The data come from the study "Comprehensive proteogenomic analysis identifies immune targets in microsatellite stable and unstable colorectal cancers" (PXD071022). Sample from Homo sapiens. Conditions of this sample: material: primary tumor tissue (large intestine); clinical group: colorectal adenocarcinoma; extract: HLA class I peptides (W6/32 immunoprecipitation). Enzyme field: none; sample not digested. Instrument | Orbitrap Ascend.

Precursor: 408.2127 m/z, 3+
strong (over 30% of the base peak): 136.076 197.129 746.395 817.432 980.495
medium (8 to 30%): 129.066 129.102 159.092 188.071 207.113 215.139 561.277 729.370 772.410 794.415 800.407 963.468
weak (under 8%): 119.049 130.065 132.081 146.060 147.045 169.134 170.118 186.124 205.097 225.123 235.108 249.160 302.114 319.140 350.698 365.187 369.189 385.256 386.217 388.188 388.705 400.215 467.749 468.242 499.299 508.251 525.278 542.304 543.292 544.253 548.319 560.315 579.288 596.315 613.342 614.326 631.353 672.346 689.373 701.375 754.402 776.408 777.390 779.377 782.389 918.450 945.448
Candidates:
#1 EIYAGKKNNW - confident, 99%
PTMs: none
Intensity explained: 67%
Precursor neutral mass: 1221.616 Da
What each peak is: 129.066: int. AG, 136.076: imm. Y, 159.092: imm. W, 186.124: int. GK, 205.097: y1, 207.113: int. YA-CO, 215.139: a2, 225.123: b2-H2O, 235.108: int. YA, 302.114: y2-NH3, 319.140: y2, 365.187: y6-NH3++, 385.256: int. AGKK, 388.188: b3-H2O, 544.253: y4-NH3, 561.277: y4, 672.346: y5-NH3, 689.373: y5, 729.370: y6-NH3, 746.395: y6, 800.407: y7-NH3, 817.432: y7, 963.468: y8-NH3, 980.495: y8